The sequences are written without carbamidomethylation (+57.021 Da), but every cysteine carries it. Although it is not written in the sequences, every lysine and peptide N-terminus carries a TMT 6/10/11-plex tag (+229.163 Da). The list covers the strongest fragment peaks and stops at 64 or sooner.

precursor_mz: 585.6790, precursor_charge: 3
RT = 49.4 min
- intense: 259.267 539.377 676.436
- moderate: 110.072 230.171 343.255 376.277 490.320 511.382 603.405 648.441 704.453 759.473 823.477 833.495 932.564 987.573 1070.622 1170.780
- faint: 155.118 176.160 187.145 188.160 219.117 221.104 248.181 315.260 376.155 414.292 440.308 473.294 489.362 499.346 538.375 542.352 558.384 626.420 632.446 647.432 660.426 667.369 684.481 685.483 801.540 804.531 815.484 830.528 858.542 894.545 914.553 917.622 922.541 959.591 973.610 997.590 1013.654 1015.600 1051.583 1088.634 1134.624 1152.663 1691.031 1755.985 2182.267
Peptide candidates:
1) IPVHM[+15.9949]VETINK [0.99]
Modifications: oxidation on M5
Molecular formula: C73[13C]8H137N17[15N]2O21S
Precursor mass error: -0.8 ppm
Share of listed intensity explained: 75%
Protein: RNA polymerase sigma factor SigA (sigA, P06224)
Residues: 211-221
Protein's organism: Bacillus subtilis
Order not shown by the fragments: none
Fragment annotation: 376.28 (y1), 490.32 (y2), 603.41 (y3), 704.45 (y4), 833.50 (y5), 932.56 (y6), 343.26 (b1), 440.31 (b2), 539.38 (b3), 676.44 (b4), 823.48 (b5), 922.54 (b6), 1051.58 (b7), 473.29 (y2-NH3), 815.48 (y5-H2O), 914.55 (y6-H2O), 1015.60 (y7-CH4SO), 1152.66 (y8-CH4SO), 759.47 (b5-CH4SO), 858.54 (b6-CH4SO), 1088.63 (b8-CH4SO), 1134.62 (b8-H2O), 315.26 (a1), 511.38 (a3), 648.44 (a4), 894.55 (a6), 376.16 (int. M[+15.9949]VE), 110.07 (imm H), 230.17 (tag ion)

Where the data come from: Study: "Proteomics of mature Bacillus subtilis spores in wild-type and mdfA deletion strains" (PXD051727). Biological source: Bacillus subtilis PY79. Conditions of this sample: strain: PY79; material: mature spores; extract: high pH reversed-phase peptide fraction; fraction: 6. Digested with trypsin. Run on Orbitrap Fusion.